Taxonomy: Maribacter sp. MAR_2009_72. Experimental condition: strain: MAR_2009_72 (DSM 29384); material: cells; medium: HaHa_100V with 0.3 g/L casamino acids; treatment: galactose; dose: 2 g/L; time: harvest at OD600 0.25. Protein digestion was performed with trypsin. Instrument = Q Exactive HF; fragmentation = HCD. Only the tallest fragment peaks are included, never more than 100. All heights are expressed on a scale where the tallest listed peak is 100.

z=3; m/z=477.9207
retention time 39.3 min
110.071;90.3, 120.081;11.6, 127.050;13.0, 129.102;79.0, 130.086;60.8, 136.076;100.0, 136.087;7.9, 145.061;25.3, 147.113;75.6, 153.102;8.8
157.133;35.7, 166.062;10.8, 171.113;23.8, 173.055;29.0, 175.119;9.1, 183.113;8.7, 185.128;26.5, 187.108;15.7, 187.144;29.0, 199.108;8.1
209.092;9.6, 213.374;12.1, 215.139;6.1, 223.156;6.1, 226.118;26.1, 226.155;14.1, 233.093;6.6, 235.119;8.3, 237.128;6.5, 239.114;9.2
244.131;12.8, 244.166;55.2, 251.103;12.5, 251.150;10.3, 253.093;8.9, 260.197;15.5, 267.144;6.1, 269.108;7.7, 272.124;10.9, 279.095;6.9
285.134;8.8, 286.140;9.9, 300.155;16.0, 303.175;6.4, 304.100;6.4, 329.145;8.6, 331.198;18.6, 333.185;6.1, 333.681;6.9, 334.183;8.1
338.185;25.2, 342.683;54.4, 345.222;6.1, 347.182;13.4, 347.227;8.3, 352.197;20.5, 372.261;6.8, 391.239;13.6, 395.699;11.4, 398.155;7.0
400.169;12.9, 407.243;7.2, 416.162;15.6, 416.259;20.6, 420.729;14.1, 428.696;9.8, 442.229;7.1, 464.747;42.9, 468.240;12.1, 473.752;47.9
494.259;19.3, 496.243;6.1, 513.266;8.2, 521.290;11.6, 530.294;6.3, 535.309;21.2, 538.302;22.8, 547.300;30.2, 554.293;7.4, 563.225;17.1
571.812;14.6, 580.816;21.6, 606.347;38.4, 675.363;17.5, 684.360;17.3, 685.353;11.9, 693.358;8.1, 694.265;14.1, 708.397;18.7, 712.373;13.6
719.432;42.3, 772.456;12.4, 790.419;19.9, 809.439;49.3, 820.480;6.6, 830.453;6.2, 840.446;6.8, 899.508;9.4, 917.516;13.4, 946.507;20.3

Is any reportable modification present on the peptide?
None.

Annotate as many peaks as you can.
147.113: y1 +K, 244.166: y2 +P, 331.198: y3 +S, 494.259: y4 +Y, 708.397: y6 +TI, 809.439: y7 +T, 946.507: y8 +H, 473.752: y8++, 530.294: y9++ +L, 580.816: y10++ +T, 173.055: b2 +DG, 272.124: b3 +V, 129.102: y1-H2O, 130.086: y1-NH3, 226.155: y2-H2O, 464.747: y8-H2O++, 521.290: y9-H2O++, 571.812: y10-H2O++, 468.240: b5-H2O, 145.061: a2, 244.131: a3, 352.197: int(TLH), 110.071: H immonium, 136.076: Y immonium

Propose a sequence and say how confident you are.
DGVTLHTTIYSPK, 99%
Likely co-fragmented peptide: IADVNPTLASTTVK [z=3] - 185.128: b2, 300.155: b3, 347.227: y3, 513.266: b5, 535.309: y5, 606.347: y6, 719.432: y7, 820.480: y8